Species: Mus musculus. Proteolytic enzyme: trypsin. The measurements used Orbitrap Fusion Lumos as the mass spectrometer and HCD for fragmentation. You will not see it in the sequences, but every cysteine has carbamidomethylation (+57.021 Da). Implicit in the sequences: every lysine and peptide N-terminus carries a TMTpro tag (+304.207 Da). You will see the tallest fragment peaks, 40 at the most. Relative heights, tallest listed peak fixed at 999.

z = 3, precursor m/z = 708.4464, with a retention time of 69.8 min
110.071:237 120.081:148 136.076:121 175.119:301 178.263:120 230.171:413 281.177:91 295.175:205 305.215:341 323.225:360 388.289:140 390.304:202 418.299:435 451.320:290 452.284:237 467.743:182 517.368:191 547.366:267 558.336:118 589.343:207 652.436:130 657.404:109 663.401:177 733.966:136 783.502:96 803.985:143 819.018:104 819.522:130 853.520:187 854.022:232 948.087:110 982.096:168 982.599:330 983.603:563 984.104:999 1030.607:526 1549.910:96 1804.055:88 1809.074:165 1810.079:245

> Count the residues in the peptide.
Number of residues: 14.

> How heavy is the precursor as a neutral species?
First m/z − 1.00728, then × 3: 2122.317 Da.

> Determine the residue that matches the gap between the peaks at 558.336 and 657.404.
Subtraction gives 99.068, which matches the residue mass of valine (V) (99.068).

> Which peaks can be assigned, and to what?
136.076 is immonium Y | 175.119 is y1 | 305.215 is tag ion | 390.304 is a1 | 418.299 is b1 | 517.368 is b2 | 547.366 is b5(2+) | 558.336 is y5 | 652.436 is b7(2+) | 657.404 is y6 | 733.966 is b8(2+) | 783.502 is b9(2+) | 803.985 is y12(2+) | 819.018 is b10(2+) | 819.522 is b10(2+) iso1 | 853.520 is y13(2+) | 854.022 is y13(2+) iso1 | 1030.607 is y9

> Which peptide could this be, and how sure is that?
IVGSKPLYVALAQR
P(correct): 0.99
Close rivals: none found

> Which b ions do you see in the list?
b1, b2, b5, b7, b8, b9 and b10.

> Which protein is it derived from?
Polyadenylate-binding protein (Pabpc4, Q6PHQ9), residues 357 to 370.

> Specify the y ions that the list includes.
y1, y5, y6, y9, y12 and y13.